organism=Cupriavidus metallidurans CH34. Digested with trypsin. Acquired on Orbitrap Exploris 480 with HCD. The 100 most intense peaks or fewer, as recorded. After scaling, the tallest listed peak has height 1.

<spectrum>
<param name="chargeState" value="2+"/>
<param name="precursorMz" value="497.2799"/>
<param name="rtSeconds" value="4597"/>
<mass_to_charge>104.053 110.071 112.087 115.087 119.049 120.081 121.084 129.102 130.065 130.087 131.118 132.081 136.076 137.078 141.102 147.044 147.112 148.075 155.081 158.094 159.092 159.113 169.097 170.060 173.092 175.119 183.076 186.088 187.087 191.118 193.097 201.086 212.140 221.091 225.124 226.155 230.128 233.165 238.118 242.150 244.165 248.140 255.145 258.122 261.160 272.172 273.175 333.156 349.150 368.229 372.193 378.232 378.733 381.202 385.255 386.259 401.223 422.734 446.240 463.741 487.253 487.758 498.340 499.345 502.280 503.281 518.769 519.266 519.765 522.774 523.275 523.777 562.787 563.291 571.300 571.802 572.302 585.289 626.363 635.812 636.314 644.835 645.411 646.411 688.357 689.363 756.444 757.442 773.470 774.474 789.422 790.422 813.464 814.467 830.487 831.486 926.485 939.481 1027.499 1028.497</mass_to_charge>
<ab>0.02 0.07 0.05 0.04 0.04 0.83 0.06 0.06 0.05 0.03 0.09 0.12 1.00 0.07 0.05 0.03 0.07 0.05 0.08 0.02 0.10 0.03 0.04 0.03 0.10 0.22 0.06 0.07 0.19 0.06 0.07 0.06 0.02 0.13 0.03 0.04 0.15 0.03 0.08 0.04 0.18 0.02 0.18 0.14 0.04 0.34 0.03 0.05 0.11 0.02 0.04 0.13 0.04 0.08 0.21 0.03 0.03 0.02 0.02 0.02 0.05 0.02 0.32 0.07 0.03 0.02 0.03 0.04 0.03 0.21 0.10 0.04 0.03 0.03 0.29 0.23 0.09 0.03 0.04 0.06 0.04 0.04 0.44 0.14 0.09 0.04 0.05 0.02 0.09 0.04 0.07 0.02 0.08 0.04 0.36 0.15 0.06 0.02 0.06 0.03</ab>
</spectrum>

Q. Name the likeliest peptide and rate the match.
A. YGQFLLPR
Certainty: 0.99

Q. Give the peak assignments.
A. imm(Y) (136.076), imm(F) (120.081), y5 (645.411), y7 (830.487), y2 (272.172), y1 (175.119), y3 (385.255), y2-NH3 (255.145), y7 iso1 (831.486), y5 iso1 (646.411), b2 (221.091), b3 (349.150), y6 (773.470), y7-NH3 (813.464), a2 (193.097), internal GQ (186.088), imm(Y) iso1 (137.078), imm(F) iso1 (121.084), y6-NH3 (756.444), imm(R-NH3) (112.087), internal GQF (333.156), y6 iso1 (774.474), y7-NH3 iso1 (814.467), internal FL (261.160), internal FL-CO (233.165), y3 iso1 (386.259), y2 iso1 (273.175), y1-NH3 (158.094), internal GQFL (446.240), y6-NH3 iso1 (757.442), y3-NH3 (368.229)

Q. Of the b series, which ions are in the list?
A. b2 and b3.

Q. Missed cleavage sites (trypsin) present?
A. Count: 0.

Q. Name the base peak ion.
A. At m/z 136.076 the ion is imm(Y), which denotes the immonium ion of tyrosine.